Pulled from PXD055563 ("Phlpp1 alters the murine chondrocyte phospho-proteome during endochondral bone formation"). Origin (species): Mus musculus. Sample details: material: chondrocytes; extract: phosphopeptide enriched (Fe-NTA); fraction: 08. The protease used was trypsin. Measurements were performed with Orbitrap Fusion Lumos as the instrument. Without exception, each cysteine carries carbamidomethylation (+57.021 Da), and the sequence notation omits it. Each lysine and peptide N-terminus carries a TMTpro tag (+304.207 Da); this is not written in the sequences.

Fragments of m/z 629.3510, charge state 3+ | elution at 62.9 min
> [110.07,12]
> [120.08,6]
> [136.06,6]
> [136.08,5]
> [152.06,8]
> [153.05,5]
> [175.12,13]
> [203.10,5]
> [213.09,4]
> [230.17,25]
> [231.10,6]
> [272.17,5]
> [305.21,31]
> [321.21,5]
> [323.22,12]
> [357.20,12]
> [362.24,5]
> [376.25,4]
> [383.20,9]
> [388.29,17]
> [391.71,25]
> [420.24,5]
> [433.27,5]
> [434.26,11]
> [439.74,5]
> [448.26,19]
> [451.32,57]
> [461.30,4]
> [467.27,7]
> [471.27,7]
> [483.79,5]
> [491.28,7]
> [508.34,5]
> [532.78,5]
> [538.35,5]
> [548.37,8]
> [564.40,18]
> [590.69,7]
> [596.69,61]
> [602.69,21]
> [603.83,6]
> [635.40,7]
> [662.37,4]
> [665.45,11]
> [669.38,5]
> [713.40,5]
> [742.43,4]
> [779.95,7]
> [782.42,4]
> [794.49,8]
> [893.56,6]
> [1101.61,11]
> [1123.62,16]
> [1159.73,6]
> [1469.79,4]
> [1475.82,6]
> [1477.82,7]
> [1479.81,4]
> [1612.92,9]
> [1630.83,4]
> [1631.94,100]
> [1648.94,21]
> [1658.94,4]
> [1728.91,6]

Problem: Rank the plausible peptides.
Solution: HRDS[+79.9663]IVETLK [0.99]

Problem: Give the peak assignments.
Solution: 110.07 [imm(H)] | 305.21 [whole tag] | 357.20 [b3^2+] | 391.71 [b4-H3PO4^2+] | 448.26 [b5-H3PO4^2+] | 451.32 [y1] | 564.40 [y2] | 596.69 [parent-H3PO4^3+] | 665.45 [y3] | 669.38 [b9-H3PO4^2+] | 713.40 [b3] | 782.42 [b4-H3PO4] | 794.49 [y4] | 893.56 [y5] | 1123.62 [b7-H3PO4]

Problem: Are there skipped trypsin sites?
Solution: n = 1; after R2.

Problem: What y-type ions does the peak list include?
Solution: y1, y2, y3, y4 and y5.

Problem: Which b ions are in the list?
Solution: b3.

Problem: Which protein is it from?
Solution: ATP-dependent RNA helicase DHX29 (Dhx29, Q6PGC1), residues 576 to 585.